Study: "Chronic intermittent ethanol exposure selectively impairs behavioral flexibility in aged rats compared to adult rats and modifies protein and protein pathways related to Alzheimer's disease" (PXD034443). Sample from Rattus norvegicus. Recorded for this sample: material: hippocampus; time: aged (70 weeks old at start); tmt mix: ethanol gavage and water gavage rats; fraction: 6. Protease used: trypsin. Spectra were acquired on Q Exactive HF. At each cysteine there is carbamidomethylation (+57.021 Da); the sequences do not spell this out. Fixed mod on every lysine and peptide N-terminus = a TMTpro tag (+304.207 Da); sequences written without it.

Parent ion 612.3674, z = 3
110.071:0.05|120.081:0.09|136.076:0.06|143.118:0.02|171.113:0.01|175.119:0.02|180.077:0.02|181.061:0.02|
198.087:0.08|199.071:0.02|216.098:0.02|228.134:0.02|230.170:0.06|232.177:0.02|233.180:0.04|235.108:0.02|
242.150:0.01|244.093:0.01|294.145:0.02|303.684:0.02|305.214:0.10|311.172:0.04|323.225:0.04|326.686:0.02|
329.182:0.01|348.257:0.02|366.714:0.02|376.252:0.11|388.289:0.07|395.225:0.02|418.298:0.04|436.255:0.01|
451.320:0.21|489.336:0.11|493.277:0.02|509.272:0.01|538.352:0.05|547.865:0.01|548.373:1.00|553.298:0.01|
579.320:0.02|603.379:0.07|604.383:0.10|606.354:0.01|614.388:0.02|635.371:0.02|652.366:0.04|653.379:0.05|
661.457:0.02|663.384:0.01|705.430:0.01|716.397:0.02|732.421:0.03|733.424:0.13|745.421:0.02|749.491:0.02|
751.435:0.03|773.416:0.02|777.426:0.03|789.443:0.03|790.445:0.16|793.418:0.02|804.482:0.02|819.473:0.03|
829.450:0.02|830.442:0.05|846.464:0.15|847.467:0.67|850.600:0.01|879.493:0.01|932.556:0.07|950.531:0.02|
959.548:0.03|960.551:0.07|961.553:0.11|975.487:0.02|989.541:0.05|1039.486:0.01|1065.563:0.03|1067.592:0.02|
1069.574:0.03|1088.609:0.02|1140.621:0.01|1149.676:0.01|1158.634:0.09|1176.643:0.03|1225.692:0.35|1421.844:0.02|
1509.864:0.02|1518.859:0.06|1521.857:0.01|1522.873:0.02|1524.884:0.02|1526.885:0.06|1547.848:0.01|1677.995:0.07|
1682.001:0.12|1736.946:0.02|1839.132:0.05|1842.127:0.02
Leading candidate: ALNEGGLQSIPK
Certainty: 0.99
Not ruled out: n/a
Modified residues: only the fixed ones; Formula: C69[13C]14H141N17[15N]4O24; Mass error: -0.3 ppm; Explained intensity: 33%; Backbone bonds with an ion: 10 of 11; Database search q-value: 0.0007; From protein: Electron transfer flavoprotein-ubiquinone oxidoreductase, mitochondrial (Etfdh, Q6UPE1); Observed mass: 1834.080 Da; Order not fixed by the main ion series: Q8-S9
Ions assigned: int GGL = 228.13 | int EGG = 244.09 | tag ion = 305.21 | int LQS-H2O = 311.17 | int LQS = 329.18 | a1 = 348.26 | b1 = 376.25 | y1 = 451.32 | b2 = 489.34 | y2 = 548.37 | b3 = 603.38 | y3 = 661.46 | b4 = 732.42 | b5 = 789.44 | b6 = 846.46 | b7 = 959.55